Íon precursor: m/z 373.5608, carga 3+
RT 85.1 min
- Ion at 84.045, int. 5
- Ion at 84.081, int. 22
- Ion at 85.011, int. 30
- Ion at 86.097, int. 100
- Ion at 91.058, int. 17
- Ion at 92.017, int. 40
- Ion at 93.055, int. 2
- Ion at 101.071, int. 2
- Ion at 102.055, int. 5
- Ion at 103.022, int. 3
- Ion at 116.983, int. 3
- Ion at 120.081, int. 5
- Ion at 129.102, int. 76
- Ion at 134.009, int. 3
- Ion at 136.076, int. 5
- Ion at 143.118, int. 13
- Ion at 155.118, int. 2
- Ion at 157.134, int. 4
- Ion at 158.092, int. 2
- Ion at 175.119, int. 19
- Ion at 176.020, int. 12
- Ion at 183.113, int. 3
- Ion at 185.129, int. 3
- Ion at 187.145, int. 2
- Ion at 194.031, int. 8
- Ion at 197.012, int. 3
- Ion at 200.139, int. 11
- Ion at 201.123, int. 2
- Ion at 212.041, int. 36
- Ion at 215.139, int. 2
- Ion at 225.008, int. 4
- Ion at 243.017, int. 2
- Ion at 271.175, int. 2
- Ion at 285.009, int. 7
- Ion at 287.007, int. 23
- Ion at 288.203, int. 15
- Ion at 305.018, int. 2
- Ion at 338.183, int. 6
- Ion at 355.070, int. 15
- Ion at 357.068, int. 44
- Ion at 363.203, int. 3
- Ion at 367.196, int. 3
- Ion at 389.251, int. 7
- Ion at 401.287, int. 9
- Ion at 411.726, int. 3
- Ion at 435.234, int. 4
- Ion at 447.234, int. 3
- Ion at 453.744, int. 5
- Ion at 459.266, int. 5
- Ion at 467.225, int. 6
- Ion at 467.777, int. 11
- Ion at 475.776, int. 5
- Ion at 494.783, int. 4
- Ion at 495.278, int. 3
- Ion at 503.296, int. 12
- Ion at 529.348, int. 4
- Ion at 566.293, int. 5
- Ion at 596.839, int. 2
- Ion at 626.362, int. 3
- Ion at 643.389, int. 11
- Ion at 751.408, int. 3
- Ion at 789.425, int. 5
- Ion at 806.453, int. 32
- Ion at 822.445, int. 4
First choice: IAKYNQLLR
Posterior probability: 99%
PTMs: none | Formula: C51H87N15O13 | Calculated monoisotopic mass: 1117.6608 Da | Error: -0.2 ppm | Share of listed intensity explained: 39% | Precursor neutral mass: 1117.661 Da | Stretches of unproven order: none
Peak assignments: 84.045 = imm. Q-17, 84.081 = imm. K-17, 86.097 = imm. L/I, 101.071 = imm. Q, 136.076 = imm. Y, 157.134 = a2, 158.092 = y1-17, 175.119 = y1, 185.129 = b2, 271.175 = y2-17, 288.203 = y2, 363.203 = int(AKY), 401.287 = y3, 459.266 = b4-17, 467.777 = y7^2+, 494.783 = y8-17^2+, 503.296 = y8^2+, 529.348 = y4, 626.362 = y5-17, 643.389 = y5, 789.425 = y6-17, 806.453 = y6
Probably mixed in: AVEEIKAGKVEYR (4+), giving 338.183 = y2, 467.225 = y3, 566.293 = y4, 751.408 = y6, 822.445 = y7

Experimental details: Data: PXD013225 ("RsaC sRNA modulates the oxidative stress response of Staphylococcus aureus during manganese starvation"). In terms of species, the sample is from Staphylococcus aureus. Recorded for this sample: material: cytoplasmic proteins; method: label-free nanoLC-MS/MS. The peptides come from proteins digested with trypsin.